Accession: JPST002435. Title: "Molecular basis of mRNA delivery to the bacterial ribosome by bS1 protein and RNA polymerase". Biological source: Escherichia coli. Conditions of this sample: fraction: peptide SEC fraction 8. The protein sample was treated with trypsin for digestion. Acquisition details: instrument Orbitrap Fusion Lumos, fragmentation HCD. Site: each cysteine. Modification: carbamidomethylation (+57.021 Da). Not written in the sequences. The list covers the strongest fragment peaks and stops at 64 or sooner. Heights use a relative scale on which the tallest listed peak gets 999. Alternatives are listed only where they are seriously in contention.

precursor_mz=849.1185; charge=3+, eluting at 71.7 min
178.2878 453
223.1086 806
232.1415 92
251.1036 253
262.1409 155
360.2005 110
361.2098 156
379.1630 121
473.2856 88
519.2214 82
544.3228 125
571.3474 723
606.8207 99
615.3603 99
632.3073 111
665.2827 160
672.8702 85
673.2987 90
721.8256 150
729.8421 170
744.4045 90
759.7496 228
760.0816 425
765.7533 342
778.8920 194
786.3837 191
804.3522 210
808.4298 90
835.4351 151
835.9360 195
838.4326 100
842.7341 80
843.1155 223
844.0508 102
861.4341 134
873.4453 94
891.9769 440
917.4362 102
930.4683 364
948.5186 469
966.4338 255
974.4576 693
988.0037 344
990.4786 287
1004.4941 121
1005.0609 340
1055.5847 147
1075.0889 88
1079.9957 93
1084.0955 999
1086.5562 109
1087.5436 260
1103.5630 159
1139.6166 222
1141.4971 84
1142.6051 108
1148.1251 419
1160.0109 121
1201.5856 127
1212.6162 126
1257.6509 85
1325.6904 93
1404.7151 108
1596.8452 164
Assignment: SYQGTLILISHDRDFLDPIVDK
Probability: 99%
Molecular formula: C115H181N29O36; Precursor error: +4.4 ppm; Matched intensity: 51%; Bond coverage: 11 of 21; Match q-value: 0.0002; Protein match: Probable ATP-binding protein YheS (yheS, P63390); Protein positions: 194-215; Order taken from the database: S1-Y2, S10-D17, P18-I19, D21-K22
Fragment ions:
* 262.1409 = y2
* 361.2098 = y3
* 571.3474 = y5
* 778.8920 = y13++
* 835.4351 = y14++
* 891.9769 = y15++
* 948.5186 = y16++
* 1005.0609 = y17++
* 1055.5847 = y18++
* 1084.0955 = y19++
* 1148.1251 = y20++
* 765.7533 = y20+++
* 251.1036 = b2
* 379.1630 = b3
* 988.0037 = b17++
* 1142.6051 = b20++
* 1075.0889 = y19-H2O++
* 1139.6166 = y20-NH3++
* 519.2214 = b5-H2O
* 632.3073 = b6-H2O
* 223.1086 = a2
* 843.1155 = parent-H2O+++
* 835.9360 = y14++ isotope